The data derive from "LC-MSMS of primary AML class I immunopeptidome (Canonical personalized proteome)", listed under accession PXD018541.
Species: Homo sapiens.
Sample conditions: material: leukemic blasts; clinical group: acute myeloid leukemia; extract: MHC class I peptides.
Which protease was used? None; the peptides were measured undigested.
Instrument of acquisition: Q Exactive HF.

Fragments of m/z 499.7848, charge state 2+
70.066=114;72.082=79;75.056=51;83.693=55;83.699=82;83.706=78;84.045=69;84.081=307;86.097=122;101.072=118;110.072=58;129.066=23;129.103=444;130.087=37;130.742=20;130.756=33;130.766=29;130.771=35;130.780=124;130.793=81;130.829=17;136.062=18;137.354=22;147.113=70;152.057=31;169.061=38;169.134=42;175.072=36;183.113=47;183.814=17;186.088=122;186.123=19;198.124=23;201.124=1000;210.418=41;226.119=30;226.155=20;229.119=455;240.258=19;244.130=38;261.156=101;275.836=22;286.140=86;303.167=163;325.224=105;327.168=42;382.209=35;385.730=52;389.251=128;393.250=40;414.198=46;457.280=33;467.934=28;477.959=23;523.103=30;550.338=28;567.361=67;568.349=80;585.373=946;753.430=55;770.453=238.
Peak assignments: y1 +K (147.113) | y2 +N (261.156) | y3 +K (389.251) | y5 +PV (585.373) | y7 +GQ (770.453) | y7²⁺ (385.730) | b2 +DL (229.119) | b3 +G (286.140) | b4 +Q (414.198) | y1-H2O (129.103) | y1-NH3 (130.087) | y2-NH3 (244.130) | y5-NH3 (568.349) | y7-NH3 (753.430) | a2 (201.124) | internal GQ (186.088) | internal QP-CO (198.124) | internal QP (226.119) | internal PVK (325.224) | internal GQPV (382.209) | Imm-P (70.066) | Imm-V (72.082) | Imm-Q-NH3 (84.045) | Imm-K-NH3 (84.081) | Imm-L/I (86.097) | Imm-Q (101.072)
Possible peptides: {"DLGQPVKNK": 0.99}
Modified residues: none
Molecular formula: C43H75N13O14
Explained intensity: 76%
Bond coverage: 6 of 8
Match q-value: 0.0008
Protein: Nucleolus and neural progenitor protein (NEPRO, Q6NW34)
Residues: 292-300
Taxon: Homo sapiens